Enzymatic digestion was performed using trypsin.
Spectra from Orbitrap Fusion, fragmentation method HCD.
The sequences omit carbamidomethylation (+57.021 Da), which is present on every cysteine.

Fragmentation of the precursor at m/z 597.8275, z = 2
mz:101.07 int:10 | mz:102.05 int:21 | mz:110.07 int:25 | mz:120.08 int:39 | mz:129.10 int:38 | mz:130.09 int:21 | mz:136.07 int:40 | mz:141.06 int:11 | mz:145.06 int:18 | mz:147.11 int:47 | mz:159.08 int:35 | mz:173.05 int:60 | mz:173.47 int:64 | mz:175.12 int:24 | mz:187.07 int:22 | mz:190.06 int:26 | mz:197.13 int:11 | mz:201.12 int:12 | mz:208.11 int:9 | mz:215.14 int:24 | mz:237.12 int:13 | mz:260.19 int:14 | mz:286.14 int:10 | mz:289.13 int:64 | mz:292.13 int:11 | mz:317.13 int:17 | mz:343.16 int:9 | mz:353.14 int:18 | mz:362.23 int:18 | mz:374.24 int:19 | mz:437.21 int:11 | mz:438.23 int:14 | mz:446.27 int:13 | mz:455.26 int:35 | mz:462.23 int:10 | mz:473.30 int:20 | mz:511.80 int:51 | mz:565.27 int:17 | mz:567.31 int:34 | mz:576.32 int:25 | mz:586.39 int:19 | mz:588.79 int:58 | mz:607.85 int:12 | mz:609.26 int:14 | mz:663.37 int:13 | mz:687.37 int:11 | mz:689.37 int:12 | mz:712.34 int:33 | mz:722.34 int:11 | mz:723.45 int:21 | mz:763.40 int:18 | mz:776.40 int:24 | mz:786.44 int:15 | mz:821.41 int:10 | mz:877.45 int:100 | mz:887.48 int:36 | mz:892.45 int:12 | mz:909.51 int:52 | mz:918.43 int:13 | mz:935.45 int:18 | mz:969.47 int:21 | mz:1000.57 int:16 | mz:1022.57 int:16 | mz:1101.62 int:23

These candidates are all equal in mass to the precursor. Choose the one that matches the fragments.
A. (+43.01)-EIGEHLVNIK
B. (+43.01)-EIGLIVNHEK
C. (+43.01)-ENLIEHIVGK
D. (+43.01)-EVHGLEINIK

Best fit: A
Matching b and y ions: 17 for A, 7 for B, 4 for C and 7 for D.

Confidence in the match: good, 90%
Fragment matches:
147.11 y1
260.19 y2
374.24 y3
473.30 y4
586.39 y5
723.45 y6
362.23 y6²⁺
909.51 y8
455.26 y8²⁺
511.80 y9²⁺
173.05 b1
286.14 b2
343.16 b3
609.26 b5
722.34 b6
821.41 b7
935.45 b8
129.10 y1-H2O
130.09 y1-NH3
918.43 b8-NH3
145.06 a1
437.21 int(IGEH)
102.05 E immonium
110.07 H immonium